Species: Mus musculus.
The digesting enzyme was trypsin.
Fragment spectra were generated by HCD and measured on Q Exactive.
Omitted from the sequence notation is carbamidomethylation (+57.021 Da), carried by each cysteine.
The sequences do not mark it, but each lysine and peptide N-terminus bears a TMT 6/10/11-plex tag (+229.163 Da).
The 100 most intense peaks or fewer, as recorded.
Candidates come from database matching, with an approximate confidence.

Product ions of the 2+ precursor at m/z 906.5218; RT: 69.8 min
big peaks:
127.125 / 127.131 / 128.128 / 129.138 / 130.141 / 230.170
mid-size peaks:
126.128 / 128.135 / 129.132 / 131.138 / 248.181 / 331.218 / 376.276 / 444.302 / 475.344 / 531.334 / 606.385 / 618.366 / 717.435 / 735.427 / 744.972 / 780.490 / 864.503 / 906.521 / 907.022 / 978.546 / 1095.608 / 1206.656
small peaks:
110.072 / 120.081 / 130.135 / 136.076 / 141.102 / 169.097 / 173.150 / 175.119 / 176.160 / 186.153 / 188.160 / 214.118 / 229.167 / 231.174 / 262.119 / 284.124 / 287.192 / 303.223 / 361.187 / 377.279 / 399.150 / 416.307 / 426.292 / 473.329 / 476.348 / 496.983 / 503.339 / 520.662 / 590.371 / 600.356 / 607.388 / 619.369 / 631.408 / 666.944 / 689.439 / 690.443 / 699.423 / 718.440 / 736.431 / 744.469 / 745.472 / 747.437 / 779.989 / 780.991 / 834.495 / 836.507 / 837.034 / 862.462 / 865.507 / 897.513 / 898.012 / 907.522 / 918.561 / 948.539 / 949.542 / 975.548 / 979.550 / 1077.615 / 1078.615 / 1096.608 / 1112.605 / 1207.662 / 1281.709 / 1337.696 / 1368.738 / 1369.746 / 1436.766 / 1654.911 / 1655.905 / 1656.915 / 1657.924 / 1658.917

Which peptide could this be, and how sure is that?
TLSSVFNVEMVK (high, 99%)

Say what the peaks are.
m/z 376.28: y1
m/z 475.34: y2
m/z 606.39: y3
m/z 735.43: y4
m/z 834.50: y5
m/z 948.54: y6
m/z 1095.61: y7
m/z 1281.71: y9
m/z 1368.74: y10
m/z 331.22: b1
m/z 444.30: b2
m/z 531.33: b3
m/z 618.37: b4
m/z 717.44: b5
m/z 864.50: b6
m/z 978.55: b7
m/z 1077.62: b8
m/z 1206.66: b9
m/z 1337.70: b10
m/z 1436.77: b11
m/z 426.29: b2-H2O
m/z 600.36: b4-H2O
m/z 699.42: b5-H2O
m/z 303.22: a1
m/z 416.31: a2
m/z 503.34: a3
m/z 590.37: a4
m/z 689.44: a5
m/z 836.51: a6
m/z 897.51: precursor-H2O++
m/z 906.52: precursor++
m/z 214.12: int(NV)
m/z 262.12: int(FN)
m/z 361.19: int(VFN)
m/z 120.08: Imm-F
m/z 230.17: tag ion
m/z 126.13: reporter ion
m/z 127.13: reporter ion
m/z 127.13: reporter ion
m/z 128.13: reporter ion
m/z 128.14: reporter ion
m/z 129.13: reporter ion
m/z 129.14: reporter ion
m/z 130.14: reporter ion
m/z 130.14: reporter ion
m/z 131.14: reporter ion
m/z 231.17: tag ion M+1
m/z 377.28: y1 M+1
m/z 476.35: y2 M+1
m/z 607.39: y3 M+1
m/z 619.37: b4 M+1
m/z 690.44: a5 M+1
m/z 718.44: b5 M+1
m/z 736.43: y4 M+1
m/z 865.51: b6 M+1
m/z 898.01: precursor-H2O++ M+1
m/z 907.02: precursor++ M+1
m/z 907.52: precursor++ M+2
m/z 949.54: y6 M+1
m/z 979.55: b7 M+1
m/z 1078.62: b8 M+1
m/z 1096.61: y7 M+1
m/z 1207.66: b9 M+1
m/z 1369.75: y10 M+1

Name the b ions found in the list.
b1, b2, b3, b4, b5, b6, b7, b8, b9, b10 and b11.

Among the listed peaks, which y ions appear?
y1, y2, y3, y4, y5, y6, y7, y9 and y10.

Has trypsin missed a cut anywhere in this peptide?
It has none.

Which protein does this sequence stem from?
ATP synthase mitochondrial F1 complex assembly factor 1 (Atpaf1, Q811I0), residues 139 to 150.